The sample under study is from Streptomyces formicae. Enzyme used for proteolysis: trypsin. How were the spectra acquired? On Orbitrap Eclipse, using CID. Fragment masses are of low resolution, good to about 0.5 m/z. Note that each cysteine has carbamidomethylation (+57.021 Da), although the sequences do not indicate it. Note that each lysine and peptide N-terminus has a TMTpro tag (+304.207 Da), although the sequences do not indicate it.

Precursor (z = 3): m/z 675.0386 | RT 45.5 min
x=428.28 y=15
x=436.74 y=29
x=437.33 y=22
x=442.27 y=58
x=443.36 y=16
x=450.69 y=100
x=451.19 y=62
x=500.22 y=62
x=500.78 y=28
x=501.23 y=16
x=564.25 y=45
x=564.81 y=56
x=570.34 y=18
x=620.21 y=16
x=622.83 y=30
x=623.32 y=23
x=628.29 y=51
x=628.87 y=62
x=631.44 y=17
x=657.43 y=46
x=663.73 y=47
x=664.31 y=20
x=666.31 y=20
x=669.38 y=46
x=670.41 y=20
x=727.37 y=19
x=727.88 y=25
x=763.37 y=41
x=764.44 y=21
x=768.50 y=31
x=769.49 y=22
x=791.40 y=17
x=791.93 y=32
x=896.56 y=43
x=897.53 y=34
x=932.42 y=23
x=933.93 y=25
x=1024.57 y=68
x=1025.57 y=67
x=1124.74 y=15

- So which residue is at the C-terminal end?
  R = arginine.

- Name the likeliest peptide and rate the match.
  EASGNHVQQVVQPAVR (confidence 0.99)

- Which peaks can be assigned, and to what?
  y4 at 442.27 | y5 at 570.34 | y6 at 669.38 | y7 at 768.50 | y8 at 896.56 | y9 at 1024.57 | b5 at 763.37 | b6++ at 450.69 | b7++ at 500.22 | b9++ at 628.29 | b11++ at 727.88 | b12++ at 791.40 | b8++ or a3 at 564.25 | y4 iso1 at 443.36 | y6 iso1 at 670.41 | b5 iso1 at 764.44